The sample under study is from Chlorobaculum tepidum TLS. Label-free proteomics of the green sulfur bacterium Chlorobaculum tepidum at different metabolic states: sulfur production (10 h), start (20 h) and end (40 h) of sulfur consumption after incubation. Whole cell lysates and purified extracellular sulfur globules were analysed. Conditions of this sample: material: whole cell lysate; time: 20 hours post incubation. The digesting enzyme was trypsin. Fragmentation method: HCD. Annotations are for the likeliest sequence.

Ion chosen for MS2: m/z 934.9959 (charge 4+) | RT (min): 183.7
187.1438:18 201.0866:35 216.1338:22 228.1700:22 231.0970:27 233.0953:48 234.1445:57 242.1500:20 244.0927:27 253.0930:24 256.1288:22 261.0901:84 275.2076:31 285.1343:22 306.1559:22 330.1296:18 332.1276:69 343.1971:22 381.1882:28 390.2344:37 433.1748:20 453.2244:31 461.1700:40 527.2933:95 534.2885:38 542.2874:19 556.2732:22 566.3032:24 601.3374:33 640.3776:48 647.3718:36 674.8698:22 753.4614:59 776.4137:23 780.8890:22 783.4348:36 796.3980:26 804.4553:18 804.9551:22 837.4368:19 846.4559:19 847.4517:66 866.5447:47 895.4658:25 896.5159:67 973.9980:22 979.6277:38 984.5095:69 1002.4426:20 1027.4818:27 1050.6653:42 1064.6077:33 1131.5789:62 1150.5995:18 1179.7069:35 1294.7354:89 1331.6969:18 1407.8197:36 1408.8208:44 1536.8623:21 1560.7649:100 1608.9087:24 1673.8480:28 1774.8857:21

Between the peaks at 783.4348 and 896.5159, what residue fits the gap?
The gap comes to 113.0811. The residue that fits is leucine or isoleucine (L/I), residue mass 113.0841.

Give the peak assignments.
234.1445 (y2), 390.2344 (y4), 534.2885 (y6), 647.3718 (y7), 776.4137 (y8), 847.4517 (y9), 984.5095 (y10), 1131.5789 (y11), 1331.6969 (y13), 1560.7649 (y16), 780.8890 (y16++), 1673.8480 (y17), 1774.8857 (y18), 973.9980 (y20++), 228.1700 (b2), 343.1971 (b3), 542.2874 (b5), 783.4348 (b8), 896.5159 (b9), 1064.6077 (b11), 601.3374 (b12++), 674.8698 (b13++), 846.4559 (b16++), 216.1338 (y2-H2O), 201.0866 (int AE), 231.0970 (int TE), 242.1500 (int GAL), 244.0927 (int DQ), 285.1343 (int HF), 306.1559 (int PAH), 453.2244 (int PAHF)

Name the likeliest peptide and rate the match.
{"VKDQAGALIPAHFITEVTATIGGDTVFHAELGSGVSK": "very high"}

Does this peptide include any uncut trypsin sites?
1, after K2.